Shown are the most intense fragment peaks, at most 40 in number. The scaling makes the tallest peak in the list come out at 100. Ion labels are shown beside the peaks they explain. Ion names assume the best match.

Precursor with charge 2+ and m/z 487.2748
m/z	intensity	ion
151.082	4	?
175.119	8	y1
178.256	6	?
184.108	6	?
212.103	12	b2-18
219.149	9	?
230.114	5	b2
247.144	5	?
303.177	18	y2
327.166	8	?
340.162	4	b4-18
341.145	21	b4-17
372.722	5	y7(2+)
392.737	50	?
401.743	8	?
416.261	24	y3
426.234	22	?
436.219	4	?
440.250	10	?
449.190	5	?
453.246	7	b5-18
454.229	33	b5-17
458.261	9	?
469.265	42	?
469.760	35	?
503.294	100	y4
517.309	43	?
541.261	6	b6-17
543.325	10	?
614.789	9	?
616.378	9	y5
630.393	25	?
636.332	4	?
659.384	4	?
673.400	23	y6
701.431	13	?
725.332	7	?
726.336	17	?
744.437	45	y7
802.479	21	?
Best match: QTAGLSLQR (99%)
PTMs: none | Mass error: -0.2 ppm | Matched intensity: 46% | Cleavages seen: 7 of 8 | Source protein: EPM2A-interacting protein 1 (EPM2AIP1, Q7L775) | Residues: 232-240 | Precursor neutral mass: 972.535 Da | Order taken from the database: Q1-T2
Apparently also in the isolation window: TATAITIQR, 2+, precursor 487.79. Ions: b5 458.261, y4 517.309, y5 630.393, y6 701.431, y7 802.479

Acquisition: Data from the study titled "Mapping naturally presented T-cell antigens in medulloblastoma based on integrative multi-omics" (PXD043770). The material is from Homo sapiens. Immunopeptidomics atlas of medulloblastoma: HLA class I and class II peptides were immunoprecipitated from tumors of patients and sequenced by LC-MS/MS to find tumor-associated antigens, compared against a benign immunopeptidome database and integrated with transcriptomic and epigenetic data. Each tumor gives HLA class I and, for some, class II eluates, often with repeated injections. Experimental condition: material: brain tumor tissue; clinical group: medulloblastoma; extract: HLA class I immunoprecipitation (W6/32). Digestion: none; peptides measured without protease treatment. Spectra were recorded on Orbitrap Fusion Lumos using CID fragmentation.